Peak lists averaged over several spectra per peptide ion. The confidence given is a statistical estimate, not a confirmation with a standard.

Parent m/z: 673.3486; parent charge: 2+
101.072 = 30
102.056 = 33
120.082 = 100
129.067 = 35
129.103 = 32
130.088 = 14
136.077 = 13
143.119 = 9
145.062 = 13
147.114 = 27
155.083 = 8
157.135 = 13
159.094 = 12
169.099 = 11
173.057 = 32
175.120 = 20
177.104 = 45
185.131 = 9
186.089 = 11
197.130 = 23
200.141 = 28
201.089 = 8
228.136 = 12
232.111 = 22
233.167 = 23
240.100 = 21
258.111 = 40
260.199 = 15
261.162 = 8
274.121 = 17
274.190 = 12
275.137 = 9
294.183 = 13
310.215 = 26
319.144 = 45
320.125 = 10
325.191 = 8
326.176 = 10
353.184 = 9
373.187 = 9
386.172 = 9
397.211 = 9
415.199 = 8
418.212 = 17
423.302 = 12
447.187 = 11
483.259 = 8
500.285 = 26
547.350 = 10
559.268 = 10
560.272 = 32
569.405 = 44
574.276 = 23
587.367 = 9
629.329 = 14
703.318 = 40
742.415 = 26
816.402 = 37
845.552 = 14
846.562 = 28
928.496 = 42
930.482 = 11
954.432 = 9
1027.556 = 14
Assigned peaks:
| m/z | ion |
|---|---|
| 175.120 | y1 +R |
| 274.190 | y2 +V |
| 500.285 | y4 +PE |
| 629.329 | y5 +E |
| 742.415 | y6 +L |
| 928.496 | y7 +W |
| 1027.556 | y8 +V |
| 319.144 | b2 +(cam)-FN |
| 418.212 | b3 +V |
| 483.259 | y4-NH3 |
| 177.104 | a1 |
| 326.176 | internal PEV |
| 102.056 | E immonium |
| 120.082 | F immonium |
| 159.094 | W immonium |
Best hit: (cam)-FNVWLEPEVR (confidence 0.99)
Mods: carbamidomethylation on the N-terminus | Chemical formula: C63H92N16O17 | Stretches of unproven order: F1-N2, P7-E8

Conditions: Sample organism: Escherichia coli. How were the ions fragmented? By HCD.